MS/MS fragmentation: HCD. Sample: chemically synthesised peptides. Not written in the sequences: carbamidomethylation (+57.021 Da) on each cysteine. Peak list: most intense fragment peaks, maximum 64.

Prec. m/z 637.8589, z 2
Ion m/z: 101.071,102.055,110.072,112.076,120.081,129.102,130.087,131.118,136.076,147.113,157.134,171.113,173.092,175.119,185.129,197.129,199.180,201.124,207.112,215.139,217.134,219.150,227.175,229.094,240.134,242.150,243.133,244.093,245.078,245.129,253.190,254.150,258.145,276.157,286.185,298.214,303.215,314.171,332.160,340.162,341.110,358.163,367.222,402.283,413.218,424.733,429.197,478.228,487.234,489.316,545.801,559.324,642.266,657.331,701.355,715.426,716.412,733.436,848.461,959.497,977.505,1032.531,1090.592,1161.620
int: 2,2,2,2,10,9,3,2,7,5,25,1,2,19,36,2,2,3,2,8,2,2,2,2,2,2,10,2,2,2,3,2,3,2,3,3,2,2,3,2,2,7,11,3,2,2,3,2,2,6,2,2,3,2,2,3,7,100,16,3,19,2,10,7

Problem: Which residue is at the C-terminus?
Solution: R (arginine).

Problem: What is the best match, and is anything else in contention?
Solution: IAIEDPFSVKR [0.99]

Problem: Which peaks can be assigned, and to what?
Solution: 102.055 imm(E) | 120.081 imm(F) | 157.134 a2 | 175.119 y1 | 185.129 b2 | 215.139 IE-CO internal | 217.134 PF-CO internal | 243.133 IE internal | 245.078 ED internal | 245.129 PF internal | 286.185 y2-NH3 | 298.214 b3 | 303.215 y2 | 314.171 AIE internal | 332.160 PFS internal | 358.163 IED internal | 367.222 y6^2 | 402.283 y3 | 424.733 y7^2 | 429.197 AIED internal | 489.316 y4 | 545.801 y9^2 | 559.324 PFSVK internal | 715.426 y6-H2O | 716.412 y6-NH3 | 733.436 y6 | 848.461 y7 | 959.497 y8-H2O | 977.505 y8 | 1090.592 y9 | 1161.620 y10

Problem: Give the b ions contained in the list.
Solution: b2 and b3.

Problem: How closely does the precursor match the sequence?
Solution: A theoretical m/z of 637.8588 puts the error at +0.2 ppm.

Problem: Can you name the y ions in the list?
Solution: y1, y2, y3, y4, y6, y7, y8, y9 and y10.

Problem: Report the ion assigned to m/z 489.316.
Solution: The identity of the m/z 489.316 peak is y4: the last 4 residues (SVKR), charge 1+.